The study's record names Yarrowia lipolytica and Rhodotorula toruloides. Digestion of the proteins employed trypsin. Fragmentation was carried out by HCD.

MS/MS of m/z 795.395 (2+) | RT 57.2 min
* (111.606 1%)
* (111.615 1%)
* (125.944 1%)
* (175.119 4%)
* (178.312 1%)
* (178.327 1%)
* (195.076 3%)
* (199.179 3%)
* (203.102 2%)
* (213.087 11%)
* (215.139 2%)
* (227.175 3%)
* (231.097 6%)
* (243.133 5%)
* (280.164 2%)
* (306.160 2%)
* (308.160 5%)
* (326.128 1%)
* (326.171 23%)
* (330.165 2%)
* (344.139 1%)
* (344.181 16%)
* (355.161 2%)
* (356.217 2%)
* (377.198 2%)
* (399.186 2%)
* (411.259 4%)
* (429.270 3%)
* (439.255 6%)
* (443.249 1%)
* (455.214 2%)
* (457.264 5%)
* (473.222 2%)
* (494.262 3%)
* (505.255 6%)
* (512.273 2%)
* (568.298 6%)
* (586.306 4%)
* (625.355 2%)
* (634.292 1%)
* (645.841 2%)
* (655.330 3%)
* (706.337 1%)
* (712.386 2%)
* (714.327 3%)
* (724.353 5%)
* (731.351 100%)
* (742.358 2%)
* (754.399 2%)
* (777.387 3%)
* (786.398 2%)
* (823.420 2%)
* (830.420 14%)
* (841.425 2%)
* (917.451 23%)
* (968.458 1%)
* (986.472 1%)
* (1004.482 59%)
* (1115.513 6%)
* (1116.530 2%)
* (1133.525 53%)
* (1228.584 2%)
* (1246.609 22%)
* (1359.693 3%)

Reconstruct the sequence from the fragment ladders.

The precursor's neutral mass is 1588.775 Da, given m/z 795.395 and charge 2+.

Reading the y ions from the C-terminus, with water plus a proton (19.018) as the start:
y1 175.119: +156.101 = R
y2 306.160: +131.041 = M
y3 377.198: +71.038 = A
y4 505.255: +128.057 = Q
y5 634.292: +129.037 = E
y6 731.351: +97.059 = P
y7 830.420: +99.069 = V
y8 917.451: +87.031 = S
y9 1004.482: +87.031 = S
y10 1133.525: +129.043 = E
y11 1246.609: +113.084 = L/I
y12 1359.693: +113.084 = L/I
From the final y ion to the whole peptide (MH+): 230.09 = possibly E + T, or M + V (order not shown)

b ions, from the N-terminus, starting at a proton (1.007):
b2 231.097: +230.090 = possibly E + T, or M + V (order not shown)
b3 344.181: +113.084 = L/I
b4 457.264: +113.083 = L/I
b5 586.306: +129.042 = E

So far the sequence reads [230.090]LLESSVPEQAMR, with masses in place of the unread parts. Leu and Ile weigh the same, so both are written L.

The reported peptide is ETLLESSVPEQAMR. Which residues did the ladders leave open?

Gap 230.090 -> ET (230.090)
Whole peptide: calculated 1588.777 Da, measured 1588.775.

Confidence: confident
Explained peaks:
- 731.35: y6
- 1004.48: y9
- 1133.53: y10
- 326.17: b3-H2O
- 917.45: y8
- 1246.61: y11
- 344.18: b3
- 830.42: y7
- 213.09: b2-H2O
- 568.30: b5-H2O
- 505.26: y4
- 231.10: b2
- 1115.51: y10-H2O
- 439.26: b4-H2O
- 457.26: b4
- 243.13: internal LE
- 175.12: y1
- 586.31: b5
- 1359.69: y12
- 227.18: internal LL
- 655.33: b6-H2O
- 714.33: y6-NH3
- 429.27: a4
- 199.18: internal LL-CO
- 377.20: y3
- 215.14: internal TL
- 841.43: b8-H2O
- 356.22: internal LLE
- 203.10: a2
- 330.17: internal LES
- 742.36: b7-H2O
- 306.16: y2
- 355.16: internal PEQ
- 986.47: y9-H2O
- 634.29: y5
- 443.25: internal LLES